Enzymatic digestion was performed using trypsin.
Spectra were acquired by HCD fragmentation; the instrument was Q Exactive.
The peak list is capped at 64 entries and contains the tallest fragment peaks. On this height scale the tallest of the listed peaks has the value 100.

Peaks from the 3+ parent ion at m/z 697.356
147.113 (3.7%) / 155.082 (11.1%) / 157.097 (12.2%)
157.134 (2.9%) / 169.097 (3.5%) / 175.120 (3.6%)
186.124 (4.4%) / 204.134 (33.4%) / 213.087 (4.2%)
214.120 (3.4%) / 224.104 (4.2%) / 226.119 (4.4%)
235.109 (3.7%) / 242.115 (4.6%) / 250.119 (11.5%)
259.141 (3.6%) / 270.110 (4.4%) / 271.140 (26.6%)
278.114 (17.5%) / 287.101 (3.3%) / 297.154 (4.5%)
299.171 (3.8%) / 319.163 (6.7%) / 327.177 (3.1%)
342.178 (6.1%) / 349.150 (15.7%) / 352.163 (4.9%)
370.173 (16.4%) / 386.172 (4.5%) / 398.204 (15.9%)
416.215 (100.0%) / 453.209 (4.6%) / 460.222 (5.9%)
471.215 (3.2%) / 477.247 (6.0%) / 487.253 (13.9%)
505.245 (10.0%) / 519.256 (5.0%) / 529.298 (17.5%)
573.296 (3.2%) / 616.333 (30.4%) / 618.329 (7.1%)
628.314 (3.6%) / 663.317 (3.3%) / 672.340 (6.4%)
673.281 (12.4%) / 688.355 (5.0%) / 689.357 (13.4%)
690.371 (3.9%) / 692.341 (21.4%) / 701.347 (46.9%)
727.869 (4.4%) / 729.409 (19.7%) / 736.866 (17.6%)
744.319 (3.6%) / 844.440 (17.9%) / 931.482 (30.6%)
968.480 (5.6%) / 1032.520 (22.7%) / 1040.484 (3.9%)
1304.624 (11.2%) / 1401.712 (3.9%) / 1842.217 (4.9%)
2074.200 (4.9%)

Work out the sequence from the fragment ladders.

For the precursor at m/z 697.356 in charge state 3+, the neutral mass is 2089.046 Da.

y-ion ladder, read starting at the C-terminus, from H2O plus a proton (19.018):
y1 147.113: +128.095 = K
y2 204.134: +57.021 = G
y3 319.163: +115.029 = D
y4 416.215: +97.052 = P
y5 529.298: +113.083 = L/I
y6 616.333: +87.035 = S
y7 729.409: +113.076 = L/I
y8 844.440: +115.031 = D
y9 931.482: +87.042 = S
y10 1032.520: +101.038 = T
y? 1304.624: +272.104 = an open gap
How far from the last y ion to MH+? 785.43 = an open gap

b series (read from the N-terminus; start 1.007, a proton):
b? 157.097: +156.090 = a gap that could be R, or G + V
b? 271.140: +114.043 = N
b? 505.245: +234.105 = a gap that could be A + Y, or F + S, or H + P
b? 618.329: +113.084 = L/I
b? 689.357: +71.028 = A

Given the precursor mass, the b ion at 689.357 and the y ion at 1304.624 break bonds that are 97.08 apart: P

Together the steps give <156.090>N<234.105>LAP<272.104>TSDLSLPDGK, with each open stretch written as its mass. Mass does not tell L from I, so L stands for either.

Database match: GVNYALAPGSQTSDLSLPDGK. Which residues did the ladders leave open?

The gap of 156.090 is GV, calculated 156.090.
The gap of 234.105 is YA, calculated 234.100.
The gap of 272.104 is GSQ, calculated 272.112.
Whole peptide: calculated 2089.033 Da, measured 2089.046.

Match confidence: firm, 99%
Identified fragments:
- 147.11: y1
- 204.13: y2
- 319.16: y3
- 416.22: y4
- 529.30: y5
- 616.33: y6
- 729.41: y7
- 844.44: y8
- 931.48: y9
- 1032.52: y10
- 1304.62: y13
- 701.35: y14^2
- 736.87: y15^2
- 157.10: b2
- 271.14: b3
- 505.25: b5
- 618.33: b6
- 689.36: b7
- 186.12: y2-18
- 398.20: y4-18
- 692.34: y14-18^2
- 727.87: y15-18^2
- 672.34: b7-17
- 477.25: a5
- 155.08: int PG
- 169.10: int AP
- 213.09: int PD
- 214.12: int VN
- 224.10: int PGS-18
- 226.12: int APG
- 235.11: int YA
- 242.12: int PGS
- 250.12: int NY-28
- 270.11: int PDG
- 278.11: int NY
- 349.15: int NYA
- 370.17: int PGSQ